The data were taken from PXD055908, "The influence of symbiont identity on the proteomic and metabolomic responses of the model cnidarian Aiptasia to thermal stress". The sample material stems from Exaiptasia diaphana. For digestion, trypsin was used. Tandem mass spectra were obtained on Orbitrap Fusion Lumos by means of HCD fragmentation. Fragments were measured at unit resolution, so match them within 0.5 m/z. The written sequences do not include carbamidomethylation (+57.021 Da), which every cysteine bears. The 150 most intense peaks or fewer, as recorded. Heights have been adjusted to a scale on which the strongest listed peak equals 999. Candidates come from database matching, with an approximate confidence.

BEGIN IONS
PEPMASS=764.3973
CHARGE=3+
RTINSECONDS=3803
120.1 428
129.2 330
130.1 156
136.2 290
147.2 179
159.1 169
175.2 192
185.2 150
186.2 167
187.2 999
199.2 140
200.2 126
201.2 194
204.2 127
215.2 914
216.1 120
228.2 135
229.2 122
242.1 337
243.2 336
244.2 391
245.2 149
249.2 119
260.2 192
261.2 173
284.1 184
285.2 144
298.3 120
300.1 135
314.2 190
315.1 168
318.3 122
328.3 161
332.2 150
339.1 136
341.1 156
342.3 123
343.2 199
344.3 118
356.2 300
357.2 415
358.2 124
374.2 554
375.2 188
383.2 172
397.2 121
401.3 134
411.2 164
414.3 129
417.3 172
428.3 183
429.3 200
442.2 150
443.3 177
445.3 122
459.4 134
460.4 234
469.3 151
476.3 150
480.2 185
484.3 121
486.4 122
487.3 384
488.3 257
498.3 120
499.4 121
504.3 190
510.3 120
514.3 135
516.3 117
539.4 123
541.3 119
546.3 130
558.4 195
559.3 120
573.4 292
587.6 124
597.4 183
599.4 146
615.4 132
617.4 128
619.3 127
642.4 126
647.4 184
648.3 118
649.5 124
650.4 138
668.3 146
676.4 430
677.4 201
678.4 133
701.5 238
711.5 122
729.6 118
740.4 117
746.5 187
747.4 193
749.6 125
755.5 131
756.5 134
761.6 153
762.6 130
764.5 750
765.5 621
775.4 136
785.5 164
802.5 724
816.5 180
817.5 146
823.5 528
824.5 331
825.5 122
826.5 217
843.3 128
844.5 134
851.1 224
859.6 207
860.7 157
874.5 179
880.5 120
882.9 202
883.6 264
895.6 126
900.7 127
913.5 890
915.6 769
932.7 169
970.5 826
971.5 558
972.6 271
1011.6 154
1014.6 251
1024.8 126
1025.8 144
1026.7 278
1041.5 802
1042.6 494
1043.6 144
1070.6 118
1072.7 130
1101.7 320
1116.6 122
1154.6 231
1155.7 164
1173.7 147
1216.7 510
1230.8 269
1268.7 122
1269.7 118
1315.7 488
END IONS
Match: IENAVLETIKDGTM(+15.99)ITGDLGGK (0.99)
Mods: oxidation on M14; Molecular formula: C97H167N25O36S; Theoretical neutral mass: 2290.1726 Da; Error: -1.1 ppm; Backbone bonds with an ion: 10 of 21; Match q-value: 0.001
Ion assignments: 215.2 (a2); 374.2 (y4); 357.2 (b3); 129.2 (y1-H2O); 826.5 (y16 2+); 375.2 (y4 isotope); 647.4 (y7); 428.3 (b4); 147.2 (y1); 932.7 (y18 2+); 546.3 (y6); 204.2 (y2); 642.4 (b12 2+); 358.2 (b3 isotope); 711.5 (y14 2+)